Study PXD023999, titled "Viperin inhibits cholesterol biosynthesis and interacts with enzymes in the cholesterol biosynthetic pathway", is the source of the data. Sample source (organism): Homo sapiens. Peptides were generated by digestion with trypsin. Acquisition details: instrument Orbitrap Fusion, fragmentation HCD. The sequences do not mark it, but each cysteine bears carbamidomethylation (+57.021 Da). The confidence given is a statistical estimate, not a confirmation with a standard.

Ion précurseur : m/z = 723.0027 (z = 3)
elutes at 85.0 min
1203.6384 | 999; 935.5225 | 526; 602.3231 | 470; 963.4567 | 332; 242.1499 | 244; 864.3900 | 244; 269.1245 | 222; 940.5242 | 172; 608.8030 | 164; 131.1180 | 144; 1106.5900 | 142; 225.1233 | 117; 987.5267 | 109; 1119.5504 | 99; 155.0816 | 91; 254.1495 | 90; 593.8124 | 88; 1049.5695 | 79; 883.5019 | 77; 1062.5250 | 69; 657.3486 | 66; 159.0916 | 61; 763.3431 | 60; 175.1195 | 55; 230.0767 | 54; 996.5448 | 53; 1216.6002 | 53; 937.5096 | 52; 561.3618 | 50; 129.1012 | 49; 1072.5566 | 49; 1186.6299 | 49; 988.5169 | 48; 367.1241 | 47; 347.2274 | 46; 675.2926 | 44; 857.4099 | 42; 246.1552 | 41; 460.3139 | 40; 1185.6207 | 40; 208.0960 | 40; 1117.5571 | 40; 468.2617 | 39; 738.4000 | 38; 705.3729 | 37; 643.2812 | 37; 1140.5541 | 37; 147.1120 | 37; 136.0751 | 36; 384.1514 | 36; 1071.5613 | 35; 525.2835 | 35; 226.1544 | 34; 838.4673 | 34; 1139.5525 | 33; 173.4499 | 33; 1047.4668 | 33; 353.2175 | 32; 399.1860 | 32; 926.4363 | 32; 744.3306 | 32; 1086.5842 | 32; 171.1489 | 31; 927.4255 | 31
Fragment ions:
- 175.1195: y1
- 246.1552: y2
- 738.4000: y7
- 1140.5541: y11 isotope
- 1139.5525: y11
- 399.1860: b4
Suggested sequence: (-17.03)-QSLSSADNLESDAQGHQVAAR
Confidence in the match: 0.85
Mods: cyclisation to pyroglutamate on the N-terminus
Elemental formula: C87H139N29O36
Theoretical neutral mass: 2165.9938 Da
Share of listed intensity explained: 4%
Bonds covered: 5 of 20
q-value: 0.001
From protein: Brefeldin A-inhibited guanine nucleotide-exchange protein 2 (ARFGEF2, Q9Y6D5)
Taxon: Homo sapiens
Measured neutral mass: 2165.986 Da
Residues whose order the peaks leave open: Q1-S4, S5-E10, S11-Q14, G15-A19